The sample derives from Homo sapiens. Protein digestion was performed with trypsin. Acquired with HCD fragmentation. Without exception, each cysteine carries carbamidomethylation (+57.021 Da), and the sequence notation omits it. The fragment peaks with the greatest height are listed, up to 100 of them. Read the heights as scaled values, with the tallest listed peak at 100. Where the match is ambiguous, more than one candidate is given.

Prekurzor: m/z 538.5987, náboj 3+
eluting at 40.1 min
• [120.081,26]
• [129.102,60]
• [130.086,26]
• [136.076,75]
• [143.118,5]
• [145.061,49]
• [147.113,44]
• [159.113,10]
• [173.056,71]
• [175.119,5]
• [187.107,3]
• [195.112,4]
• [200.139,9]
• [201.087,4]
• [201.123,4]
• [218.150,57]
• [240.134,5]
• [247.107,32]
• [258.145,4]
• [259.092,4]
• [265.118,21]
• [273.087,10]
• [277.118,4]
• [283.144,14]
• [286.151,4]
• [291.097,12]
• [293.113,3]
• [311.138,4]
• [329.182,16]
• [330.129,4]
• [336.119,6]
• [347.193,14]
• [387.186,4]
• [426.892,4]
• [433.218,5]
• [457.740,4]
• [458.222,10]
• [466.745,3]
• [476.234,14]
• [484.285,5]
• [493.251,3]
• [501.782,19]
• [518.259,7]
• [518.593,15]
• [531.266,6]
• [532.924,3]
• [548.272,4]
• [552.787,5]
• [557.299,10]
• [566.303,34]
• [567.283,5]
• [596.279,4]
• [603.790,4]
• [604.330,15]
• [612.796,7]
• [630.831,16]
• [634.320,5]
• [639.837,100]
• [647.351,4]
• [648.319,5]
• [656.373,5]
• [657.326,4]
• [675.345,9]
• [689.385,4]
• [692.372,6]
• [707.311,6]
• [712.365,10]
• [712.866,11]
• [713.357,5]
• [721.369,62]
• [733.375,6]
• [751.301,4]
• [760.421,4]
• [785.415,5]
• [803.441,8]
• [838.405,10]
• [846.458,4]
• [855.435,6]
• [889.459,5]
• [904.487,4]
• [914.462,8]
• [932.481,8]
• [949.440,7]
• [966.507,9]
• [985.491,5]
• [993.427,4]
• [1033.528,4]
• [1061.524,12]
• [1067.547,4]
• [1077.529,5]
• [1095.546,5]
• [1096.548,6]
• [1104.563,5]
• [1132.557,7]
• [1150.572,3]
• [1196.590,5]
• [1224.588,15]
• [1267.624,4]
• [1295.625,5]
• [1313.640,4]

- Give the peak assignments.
  147.113 -> y1, 218.150 -> y2, 347.193 -> y3, 476.234 -> y4, 604.330 -> y5, 733.375 -> y6, 846.458 -> y7, 501.782 -> y8++, 566.303 -> y9++, 639.837 -> y10++, 426.892 -> y10+++, 721.369 -> y11++, 173.056 -> b1, 336.119 -> b2, 129.102 -> y1-H2O, 130.086 -> y1-NH3, 200.139 -> y2-H2O, 201.123 -> y2-NH3, 329.182 -> y3-H2O, 458.222 -> y4-H2O, 557.299 -> y9-H2O++, 630.831 -> y10-H2O++, 712.365 -> y11-H2O++, 751.301 -> b5-NH3, 993.427 -> b7-NH3, 145.061 -> a1, 532.924 -> precursor-NH3+++, 201.087 -> int(EA), 240.134 -> int(EK-H2O), 258.145 -> int(EK), 259.092 -> int(EE), 277.118 -> int(FE), 283.144 -> int(YF-CO), 286.151 -> int(ER), 311.138 -> int(YF), 330.129 -> int(EEA), 387.186 -> int(EKE), 433.218 -> int(FER), 596.279 -> int(YFER), 120.081 -> F immonium, 136.076 -> Y immonium, 712.866 -> y11-H2O++ M+1

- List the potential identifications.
  [+43.0058]-EYFERLEKEEAK
Estimated probability: 0.99